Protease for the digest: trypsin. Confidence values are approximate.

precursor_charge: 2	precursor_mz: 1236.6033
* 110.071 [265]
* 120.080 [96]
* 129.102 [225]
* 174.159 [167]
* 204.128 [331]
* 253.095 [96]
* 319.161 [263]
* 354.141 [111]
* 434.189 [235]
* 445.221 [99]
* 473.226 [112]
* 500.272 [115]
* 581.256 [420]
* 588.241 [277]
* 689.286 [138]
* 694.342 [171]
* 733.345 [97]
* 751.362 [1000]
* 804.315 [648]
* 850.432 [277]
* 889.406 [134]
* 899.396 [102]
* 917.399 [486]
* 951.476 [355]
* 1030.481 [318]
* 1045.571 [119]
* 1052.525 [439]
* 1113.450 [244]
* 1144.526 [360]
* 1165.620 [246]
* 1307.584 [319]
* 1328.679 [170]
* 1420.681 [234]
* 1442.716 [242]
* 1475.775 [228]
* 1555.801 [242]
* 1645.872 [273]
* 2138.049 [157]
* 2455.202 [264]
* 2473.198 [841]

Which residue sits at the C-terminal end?
Lysine [K].

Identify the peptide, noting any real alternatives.
SFTHDTDILNYLTTVGLFDDGK [99%]

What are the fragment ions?
imm(H) (110.071), imm(F) (120.080), y1-H2O (129.102), int. HD (253.095), y3 (319.161), int. THD (354.141), y4 (434.189), y5 (581.256), b5 (588.241), b6 (689.286), y6 (694.342), y7-H2O (733.345), y7 (751.362), b7 (804.315), y8 (850.432), a8 (889.406), b8-H2O (899.396), b8 (917.399), y9 (951.476), b9 (1030.481), y10 (1052.525), b10 (1144.526), y11 (1165.620), b11 (1307.584), y12 (1328.679), b12 (1420.681), y13 (1442.716), y14 (1555.801)

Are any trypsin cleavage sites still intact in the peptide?
Zero missed sites.

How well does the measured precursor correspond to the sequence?
Calc. m/z 1236.6001, error +2.6 ppm.